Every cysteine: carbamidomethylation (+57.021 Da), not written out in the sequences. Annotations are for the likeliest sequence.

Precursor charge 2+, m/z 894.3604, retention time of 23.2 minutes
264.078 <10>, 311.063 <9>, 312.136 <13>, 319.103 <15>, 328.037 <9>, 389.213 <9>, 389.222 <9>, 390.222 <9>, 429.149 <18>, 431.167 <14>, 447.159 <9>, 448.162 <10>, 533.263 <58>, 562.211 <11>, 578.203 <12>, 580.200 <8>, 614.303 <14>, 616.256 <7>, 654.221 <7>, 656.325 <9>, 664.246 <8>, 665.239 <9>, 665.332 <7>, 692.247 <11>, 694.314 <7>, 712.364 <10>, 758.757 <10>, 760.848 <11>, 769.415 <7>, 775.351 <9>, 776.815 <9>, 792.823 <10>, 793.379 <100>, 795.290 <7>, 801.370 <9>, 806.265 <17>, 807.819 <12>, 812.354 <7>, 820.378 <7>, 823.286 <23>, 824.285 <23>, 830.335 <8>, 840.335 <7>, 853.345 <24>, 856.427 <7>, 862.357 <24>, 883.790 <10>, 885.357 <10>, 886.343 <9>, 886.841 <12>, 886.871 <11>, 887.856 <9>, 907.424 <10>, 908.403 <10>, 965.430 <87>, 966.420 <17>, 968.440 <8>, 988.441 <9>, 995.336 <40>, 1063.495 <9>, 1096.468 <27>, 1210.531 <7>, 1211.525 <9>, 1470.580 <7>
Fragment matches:
319.103: b4+
389.213: y4+
429.149: b6-H2O+
447.159: b6+
533.263: y6+
578.203: b7+
664.246: a8+
692.247: b8+
793.379: y8+
795.290: a9+
806.265: b9-NH3+
823.286: b9+
824.285: b9+ isotope
862.357: parent-CH4SO++
885.357: parent-H2O++
908.403: y9+
965.430: y10+
995.336: b11+
1096.468: y11+
Potential peptides:
* M[Oxidation]GGGGAMNMGDPYGSGGQK | 0.75
* MGGGGAM[Oxidation]NMGDPYGSGGQK | 0.20
These differ only in where the modification sits.
Protein match: Splicing factor, proline- and glutamine-rich (SFPQ, P23246)
Taxon: Homo sapiens

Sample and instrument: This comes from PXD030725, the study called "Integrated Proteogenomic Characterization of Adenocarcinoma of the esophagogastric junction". Species of origin: Homo sapiens. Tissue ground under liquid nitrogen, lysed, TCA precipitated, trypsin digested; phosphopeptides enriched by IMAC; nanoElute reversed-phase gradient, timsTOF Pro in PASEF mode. Experimental condition: material: esophagogastric junction tissue. For digestion, trypsin was used.